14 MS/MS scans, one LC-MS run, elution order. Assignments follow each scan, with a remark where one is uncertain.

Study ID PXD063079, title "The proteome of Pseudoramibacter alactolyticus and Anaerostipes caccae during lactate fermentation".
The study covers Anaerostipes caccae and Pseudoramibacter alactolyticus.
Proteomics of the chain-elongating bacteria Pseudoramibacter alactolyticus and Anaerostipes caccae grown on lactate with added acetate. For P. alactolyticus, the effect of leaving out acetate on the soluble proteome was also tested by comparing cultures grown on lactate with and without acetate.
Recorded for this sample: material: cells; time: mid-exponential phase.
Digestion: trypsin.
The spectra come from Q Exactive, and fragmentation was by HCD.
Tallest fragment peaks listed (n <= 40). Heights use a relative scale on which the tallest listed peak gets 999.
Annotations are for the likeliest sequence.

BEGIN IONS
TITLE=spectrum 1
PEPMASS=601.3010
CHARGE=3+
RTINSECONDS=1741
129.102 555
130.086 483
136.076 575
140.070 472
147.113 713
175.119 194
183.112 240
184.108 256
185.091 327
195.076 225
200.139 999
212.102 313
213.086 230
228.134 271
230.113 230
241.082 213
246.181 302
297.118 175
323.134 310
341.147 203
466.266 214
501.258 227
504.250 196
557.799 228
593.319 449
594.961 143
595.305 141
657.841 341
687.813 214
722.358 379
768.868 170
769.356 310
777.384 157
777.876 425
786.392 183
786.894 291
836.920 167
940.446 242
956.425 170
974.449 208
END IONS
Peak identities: {"y1-H2O": 129.102, "y1-NH3": 130.086, "Imm-Y": 136.076, "y1": 147.113, "b2-H2O": 212.102, "b2-NH3": 213.086, "b2": 230.113, "y2": 246.181, "b3-NH3": 341.147, "y4": 466.266, "y8^2": 501.258, "y9^2": 557.799, "y10^2": 593.319, "p-H2O^3": 594.961, "y5": 595.305, "y11^2": 657.841, "b12-H2O^2": 687.813, "y12^2": 722.358, "b13-H2O^2": 769.356, "y13-H2O^2": 777.384, "y13-NH3^2": 777.876, "y13^2": 786.392, "y13^2+i": 786.894, "y14^2": 836.920}
Potential peptides:
1) QTQEEAISRYEGYVK picked at isotope +1, confident, 99%
Theoretical neutral mass: 1799.8690 Da
Backbone bonds with an ion: 11 of 14
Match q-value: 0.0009
Taxon: Pseudoramibacter alactolyticus

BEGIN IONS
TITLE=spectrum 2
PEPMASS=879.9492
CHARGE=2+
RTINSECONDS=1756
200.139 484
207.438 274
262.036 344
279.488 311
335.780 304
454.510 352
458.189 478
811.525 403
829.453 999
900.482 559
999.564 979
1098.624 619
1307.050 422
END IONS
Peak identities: {"a2": 200.139, "b4": 458.189, "y8": 829.453, "y9": 900.482, "y10": 999.564, "y11": 1098.624}
Potential peptides:
1) NLDDMAVVAPDAGSVKR picked at isotope +1, fairly confident, 90%
Theoretical neutral mass: 1756.8778 Da
Backbone bonds with an ion: 5 of 16
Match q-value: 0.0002
Taxon: Pseudoramibacter alactolyticus

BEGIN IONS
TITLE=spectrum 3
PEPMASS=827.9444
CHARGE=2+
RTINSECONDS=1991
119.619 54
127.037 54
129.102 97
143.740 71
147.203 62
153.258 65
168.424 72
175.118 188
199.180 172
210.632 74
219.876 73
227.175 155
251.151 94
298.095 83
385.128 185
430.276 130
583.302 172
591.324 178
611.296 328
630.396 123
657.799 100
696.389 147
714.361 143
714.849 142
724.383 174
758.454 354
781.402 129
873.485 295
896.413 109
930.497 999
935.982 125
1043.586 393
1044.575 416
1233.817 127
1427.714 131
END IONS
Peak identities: {"y1": 175.118, "a2": 199.180, "b2": 227.175, "int(HL)": 251.151, "int(C[Carbamidomethyl]H)": 298.095, "int(SC[Carbamidomethyl]H)": 385.128, "y4": 430.276, "a5": 583.302, "b5": 611.296, "y6": 630.396, "a6": 696.389, "y14^2": 714.361, "b6": 724.383, "y8": 758.454, "b7": 781.402, "y9": 873.485, "b8": 896.413, "y10": 930.497, "y11": 1043.586, "y14": 1427.714}
Potential peptides:
1) LISC[Carbamidomethyl]HLGN[Deamidated]GASIAAIR picked at isotope +1, fairly confident, 90%
Theoretical neutral mass: 1652.8668 Da
Backbone bonds with an ion: 8 of 15
Taxon: Pseudoramibacter alactolyticus

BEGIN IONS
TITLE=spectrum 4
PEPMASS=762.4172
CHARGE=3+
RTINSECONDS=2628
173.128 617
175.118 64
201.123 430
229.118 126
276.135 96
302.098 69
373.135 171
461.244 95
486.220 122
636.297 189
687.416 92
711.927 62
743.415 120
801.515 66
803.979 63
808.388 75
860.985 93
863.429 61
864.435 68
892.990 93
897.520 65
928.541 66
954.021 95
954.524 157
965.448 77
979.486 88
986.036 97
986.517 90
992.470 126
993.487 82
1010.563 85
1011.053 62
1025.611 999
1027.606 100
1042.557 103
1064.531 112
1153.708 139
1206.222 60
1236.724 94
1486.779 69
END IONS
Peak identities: {"a2": 173.128, "y1": 175.118, "b2": 201.123, "int(ID)": 229.118, "int(DAD)": 302.098, "int(DADA)": 373.135, "y4": 461.244, "y6": 687.416, "y14^2": 743.415, "y17-CH4SO^2": 860.985, "y17^2": 892.990, "y9": 928.541, "y19-CH4SO^2": 954.021, "y19-CH4SO^2+i": 954.524, "y19^2": 986.036, "y20-CH4SO^2": 1010.563, "b20-H2O^2": 1011.053, "y10": 1025.611, "y20^2": 1042.557, "y11": 1153.708}
Potential peptides:
1) SLIDADAINAM[Oxidation]KPGAILINTAR picked at isotope +1, fairly confident, 90%
Theoretical neutral mass: 2283.2257 Da
Backbone bonds with an ion: 10 of 21
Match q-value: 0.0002
Taxon: Pseudoramibacter alactolyticus

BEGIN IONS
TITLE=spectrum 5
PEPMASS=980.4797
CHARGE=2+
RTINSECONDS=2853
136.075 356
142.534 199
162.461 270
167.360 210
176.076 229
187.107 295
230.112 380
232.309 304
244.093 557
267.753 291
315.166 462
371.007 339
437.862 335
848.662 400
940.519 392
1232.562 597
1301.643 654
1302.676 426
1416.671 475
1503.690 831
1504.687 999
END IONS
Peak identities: {"b3": 244.093, "y13": 1301.643, "y14": 1416.671, "y15": 1503.690, "y15+i": 1504.687}
Potential peptides:
1) AGDVISDGPATEMGELALGR picked at isotope +1, tentative, 60%
2) other, tentative, 40%

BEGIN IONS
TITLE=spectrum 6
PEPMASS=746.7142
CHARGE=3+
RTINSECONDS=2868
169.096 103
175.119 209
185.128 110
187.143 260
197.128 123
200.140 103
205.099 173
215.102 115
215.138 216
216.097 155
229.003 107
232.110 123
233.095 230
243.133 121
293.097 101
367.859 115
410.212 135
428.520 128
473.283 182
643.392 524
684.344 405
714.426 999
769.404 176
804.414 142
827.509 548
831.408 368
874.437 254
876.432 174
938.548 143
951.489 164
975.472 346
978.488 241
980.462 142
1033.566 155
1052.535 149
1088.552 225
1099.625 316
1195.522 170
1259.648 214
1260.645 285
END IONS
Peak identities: {"y1": 175.119, "int(IA)": 185.128, "int(SQ)": 216.097, "y4": 473.283, "y6": 643.392, "b7": 684.344, "y7": 714.426, "y8": 827.509, "b8": 831.408, "y9-NH3": 938.548, "b19^2": 975.472, "b9": 978.488, "y11": 1099.625, "b11": 1195.522, "y12": 1259.648, "y12+i": 1260.645}
Potential peptides:
1) GNRDAGLFFC[Carbamidomethyl]GSQIAGLQGIR picked at isotope +1, confident, 99%
Theoretical neutral mass: 2236.1171 Da
Backbone bonds with an ion: 11 of 20
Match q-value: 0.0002
Taxon: Pseudoramibacter alactolyticus

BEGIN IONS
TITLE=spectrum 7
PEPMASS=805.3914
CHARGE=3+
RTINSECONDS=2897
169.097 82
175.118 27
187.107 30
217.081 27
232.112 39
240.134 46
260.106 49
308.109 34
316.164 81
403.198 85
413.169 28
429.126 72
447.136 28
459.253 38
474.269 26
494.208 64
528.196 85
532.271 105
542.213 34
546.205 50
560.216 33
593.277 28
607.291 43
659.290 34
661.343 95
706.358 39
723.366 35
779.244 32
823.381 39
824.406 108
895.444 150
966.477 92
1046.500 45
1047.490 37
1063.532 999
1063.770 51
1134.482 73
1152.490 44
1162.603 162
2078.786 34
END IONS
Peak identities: {"b2-H2O": 169.097, "y1": 175.118, "b2": 187.107, "int(DT)": 217.081, "int(C[Carbamidomethyl]V-CO)": 232.112, "int(PAA)": 240.134, "int(C[Carbamidomethyl]V)": 260.106, "int(FC[Carbamidomethyl])": 308.109, "b3-H2O": 316.164, "int(PAAY)": 403.198, "int(DDDT)": 447.136, "b4": 494.208, "y9^2": 532.271, "b5": 593.277, "y5": 661.343, "b6": 706.358, "y6": 824.406, "y7": 895.444, "y8": 966.477, "y9": 1063.532, "b10-H2O": 1134.482, "b10": 1152.490, "y10": 1162.603}
Potential peptides:
1) VSFC[Carbamidomethyl]VIDDDTVVPAAYTTHFR picked at isotope +1, confident, 99%
Theoretical neutral mass: 2412.1420 Da
Backbone bonds with an ion: 12 of 20
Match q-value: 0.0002
Taxon: Pseudoramibacter alactolyticus

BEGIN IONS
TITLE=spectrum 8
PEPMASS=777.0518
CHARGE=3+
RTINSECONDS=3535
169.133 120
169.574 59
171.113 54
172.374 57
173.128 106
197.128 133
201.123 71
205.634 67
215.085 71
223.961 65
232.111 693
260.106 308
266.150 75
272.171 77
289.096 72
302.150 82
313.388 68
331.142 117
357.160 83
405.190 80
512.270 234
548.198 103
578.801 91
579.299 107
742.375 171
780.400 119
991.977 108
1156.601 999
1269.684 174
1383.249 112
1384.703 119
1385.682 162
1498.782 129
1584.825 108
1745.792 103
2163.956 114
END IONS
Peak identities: {"int(PV-CO)": 169.133, "int(VA)": 171.113, "int(SI-CO)": 173.128, "int(PV)": 197.128, "int(SI)": 201.123, "a2": 232.111, "b2": 260.106, "int(AGC[Carbamidomethyl])": 289.096, "int(PGF)": 302.150, "b3": 331.142, "int(C[Carbamidomethyl]PV)": 357.160, "int(PVSID)": 512.270, "b5": 548.198, "y10^2": 578.801, "y10^2+i": 579.299, "y6": 742.375, "y10": 1156.601, "y11": 1269.684, "y12": 1384.703, "y14": 1584.825}
Potential peptides:
1) C[Carbamidomethyl]VAGC[Carbamidomethyl]PVSIDIPGFIHEVTEK picked at isotope +1, fairly confident, 90%
Theoretical neutral mass: 2327.1290 Da
Backbone bonds with an ion: 8 of 20
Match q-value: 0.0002
Taxon: Pseudoramibacter alactolyticus

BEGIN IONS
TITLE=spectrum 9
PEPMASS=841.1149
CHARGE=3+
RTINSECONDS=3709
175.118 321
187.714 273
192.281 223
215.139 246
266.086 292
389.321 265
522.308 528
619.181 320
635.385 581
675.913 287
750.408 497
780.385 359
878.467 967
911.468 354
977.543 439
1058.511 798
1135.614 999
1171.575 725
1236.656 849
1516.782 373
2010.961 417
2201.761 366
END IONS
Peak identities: {"y1": 175.118, "int(IT)": 215.139, "y4": 522.308, "y5": 635.385, "y6": 750.408, "y7": 878.467, "y8": 977.543, "b10": 1058.511, "y10": 1135.614, "b11": 1171.575, "y11": 1236.656}
Potential peptides:
1) VKIEDAGDTELITGTVQDIFTVR picked at isotope +1, fairly confident, 90%
Theoretical neutral mass: 2519.3119 Da
Backbone bonds with an ion: 10 of 22
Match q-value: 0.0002
Taxon: Pseudoramibacter alactolyticus

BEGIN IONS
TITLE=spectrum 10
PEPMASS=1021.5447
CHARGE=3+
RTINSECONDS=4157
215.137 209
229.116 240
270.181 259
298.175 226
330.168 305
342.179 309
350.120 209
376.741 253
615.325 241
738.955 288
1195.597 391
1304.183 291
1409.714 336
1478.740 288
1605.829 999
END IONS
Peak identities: {"int(TI)": 215.137, "b2": 229.116, "int(PVT)": 298.175, "b3": 330.168, "int(VNQ)": 342.179, "y10": 1195.597, "y12": 1409.714, "y14": 1605.829}
Potential peptides:
1) VETIVNQVILEAM[Oxidation]PVTIFETDIDEAKK picked at isotope +1, tentative, 55%
2) other, tentative, 45%

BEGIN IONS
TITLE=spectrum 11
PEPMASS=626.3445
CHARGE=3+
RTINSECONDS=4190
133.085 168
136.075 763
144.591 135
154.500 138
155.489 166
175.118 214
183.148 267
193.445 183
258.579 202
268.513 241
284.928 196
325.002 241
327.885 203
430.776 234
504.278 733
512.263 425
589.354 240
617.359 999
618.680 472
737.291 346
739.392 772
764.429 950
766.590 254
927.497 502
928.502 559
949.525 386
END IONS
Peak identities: {"Imm-Y": 136.075, "y1": 175.118, "y4": 504.278, "b5": 512.263, "y5": 617.359, "b8": 739.392, "y6": 764.429, "y7": 927.497, "y7+i": 928.502, "b10": 949.525}
Potential peptides:
1) GHVAFLGGPLYFLSELR picked at isotope +1, fairly confident, 90%
Theoretical neutral mass: 1875.0043 Da
Backbone bonds with an ion: 7 of 16
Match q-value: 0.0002
Taxon: Pseudoramibacter alactolyticus

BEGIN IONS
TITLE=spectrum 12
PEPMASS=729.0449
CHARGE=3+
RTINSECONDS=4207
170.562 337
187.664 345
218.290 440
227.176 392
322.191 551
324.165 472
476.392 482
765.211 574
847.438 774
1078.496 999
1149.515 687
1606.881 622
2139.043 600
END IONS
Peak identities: {"y8": 847.438, "y10": 1078.496, "y11": 1149.515}
Potential peptides:
1) QALAVYYIIAC[Carbamidomethyl]AEASSNLAR picked at isotope +1, tentative, 60%
2) other, tentative, 40%

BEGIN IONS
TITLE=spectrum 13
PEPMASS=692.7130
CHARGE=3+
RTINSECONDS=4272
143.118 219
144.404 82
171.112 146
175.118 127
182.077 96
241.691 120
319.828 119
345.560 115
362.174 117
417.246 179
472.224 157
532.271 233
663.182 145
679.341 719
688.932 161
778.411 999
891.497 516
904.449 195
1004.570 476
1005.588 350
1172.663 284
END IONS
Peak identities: {"a2": 143.118, "b2": 171.112, "y1": 175.118, "y3": 417.246, "y4": 532.271, "y5": 679.341, "y6": 778.411, "y7": 891.497, "y8": 1004.570, "y10": 1172.663}
Potential peptides:
1) AVFGETIANPALIVFDIER picked at isotope +1, confident, 98%
Theoretical neutral mass: 2074.1099 Da
Backbone bonds with an ion: 9 of 18
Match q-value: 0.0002
Taxon: Pseudoramibacter alactolyticus

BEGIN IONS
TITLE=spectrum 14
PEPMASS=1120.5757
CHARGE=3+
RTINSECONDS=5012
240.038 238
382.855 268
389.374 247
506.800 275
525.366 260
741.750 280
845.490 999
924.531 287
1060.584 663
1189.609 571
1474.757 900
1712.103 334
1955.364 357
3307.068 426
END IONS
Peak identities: {"y7": 845.490, "y9": 1060.584, "y10": 1189.609, "y13": 1474.757}
Potential peptides:
1) NEEATEQEVAIIEIGGTVGDIESQPFLEALR picked at isotope +2, tentative, 55%
2) other, tentative, 45%